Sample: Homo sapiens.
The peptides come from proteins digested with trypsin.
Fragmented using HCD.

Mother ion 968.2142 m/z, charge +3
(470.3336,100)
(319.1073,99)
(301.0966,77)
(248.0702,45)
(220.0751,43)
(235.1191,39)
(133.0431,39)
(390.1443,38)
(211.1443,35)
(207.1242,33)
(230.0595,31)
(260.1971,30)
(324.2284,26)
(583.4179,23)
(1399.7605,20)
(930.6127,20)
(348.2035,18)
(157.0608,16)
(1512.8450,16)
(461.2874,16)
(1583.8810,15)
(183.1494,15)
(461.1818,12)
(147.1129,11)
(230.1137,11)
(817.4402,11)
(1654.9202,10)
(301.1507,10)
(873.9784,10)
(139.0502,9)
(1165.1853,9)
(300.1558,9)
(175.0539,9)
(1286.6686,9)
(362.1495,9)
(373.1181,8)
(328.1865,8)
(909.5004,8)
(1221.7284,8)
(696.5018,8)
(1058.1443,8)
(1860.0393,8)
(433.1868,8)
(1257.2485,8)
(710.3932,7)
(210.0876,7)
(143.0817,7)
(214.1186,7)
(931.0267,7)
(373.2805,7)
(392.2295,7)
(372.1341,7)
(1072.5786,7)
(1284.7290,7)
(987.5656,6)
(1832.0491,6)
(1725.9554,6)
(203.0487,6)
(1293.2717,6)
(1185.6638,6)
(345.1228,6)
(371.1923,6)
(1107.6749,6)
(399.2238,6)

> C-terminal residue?
It is lysine (K).

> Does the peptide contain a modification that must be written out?
Modified: yes (carbamidomethylation on C1).

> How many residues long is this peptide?
It contains 26 residues.

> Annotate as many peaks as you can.
133.0431	a(1)
143.0817	internal AA
147.1129	y(1)
183.1494	internal LP-28
207.1242	internal PH-28
211.1443	internal LP
214.1186	internal NV
220.0751	a(2)
230.0595	b(2)-18
230.1137	internal SAA
235.1191	internal PH
248.0702	b(2)
260.1971	y(2)
300.1558	internal ALD
301.0966	b(3)-18
301.1507	internal SAAA
319.1073	b(3)
324.2284	internal LLP
328.1865	internal LDV
348.2035	internal LPH
362.1495	a(4)
371.1923	internal AALD
372.1341	b(4)-18
373.2805	y(3)
390.1443	b(4)
399.2238	internal ALDV
433.1868	a(5)
461.1818	b(5)
461.2874	internal LLPH
470.3336	y(4)
583.4179	y(5)
696.5018	y(6)
930.6127	y(8)
1058.1443	y(18)^2+
1107.6749	y(19)^2+
1165.1853	y(20)^2+
1221.7284	y(21)^2+
1257.2485	y(22)^2+

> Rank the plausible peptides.
C(+57.02)SAAALDVLANVFREELLPHLLPLLK, secure, 99%

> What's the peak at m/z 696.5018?
The peak at m/z 696.5018 belongs to y(6), i.e. the last 6 residues (LLPLLK), charge 1+.